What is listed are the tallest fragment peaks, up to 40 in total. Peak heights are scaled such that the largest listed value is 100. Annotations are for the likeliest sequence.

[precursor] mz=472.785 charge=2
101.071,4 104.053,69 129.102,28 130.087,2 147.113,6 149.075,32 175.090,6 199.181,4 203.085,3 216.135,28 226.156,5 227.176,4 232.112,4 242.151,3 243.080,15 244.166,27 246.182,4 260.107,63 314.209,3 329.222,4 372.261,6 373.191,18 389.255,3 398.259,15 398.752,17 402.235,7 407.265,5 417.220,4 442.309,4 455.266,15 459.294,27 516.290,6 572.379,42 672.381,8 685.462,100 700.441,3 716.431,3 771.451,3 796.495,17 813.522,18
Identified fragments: imm. Q (101.07) | imm. M (104.05) | y(1)-H2O (129.10) | y(1)-NH3 (130.09) | y(1) (147.11) | int LI-CO (199.18) | int SK (216.14) | y(2)-H2O (226.16) | int LI (227.18) | a(2) (232.11) | int QL (242.15) | b(2)-NH3 (243.08) | y(2) (244.17) | b(2) (260.11) | int LIS (314.21) | int ISK (329.22) | y(3) (372.26) | b(3) (373.19) | y(7)-H2O++ (398.26) | y(7)-NH3++ (398.75) | y(7)++ (407.27) | y(4) (459.29) | y(5) (572.38) | y(6) (685.46) | y(7)-NH3 (796.50) | y(7) (813.52)
Sequence: MQLISKPK
How sure: confident, 99%
Modifications: none; Formula: C42H77N11O11S; Matched intensity: 84%; Cleavages seen: 7 of 7; Protein: Small ribosomal subunit protein eS27 (rps27e, Q6LWK1); Measured neutral mass: 943.555 Da
Further peaks fit a co-eluting peptide: ATVGVVAGGGR (2+), giving y(5) (417.22) | y(6) (516.29) | y(8) (672.38) | y(9) (771.45)

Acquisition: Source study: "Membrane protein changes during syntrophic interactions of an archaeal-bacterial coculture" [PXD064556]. Species in the dataset: Nitratidesulfovibrio vulgaris str. Hildenborough and Methanococcus maripaludis S2. The sample: treatment: monoculture; material: whole cells; medium: CCMA medium, anaerobic, 37 °C; time: stationary phase. Enzyme used for proteolysis: trypsin. Mass spectrometer Orbitrap Exploris 480, fragmentation HCD.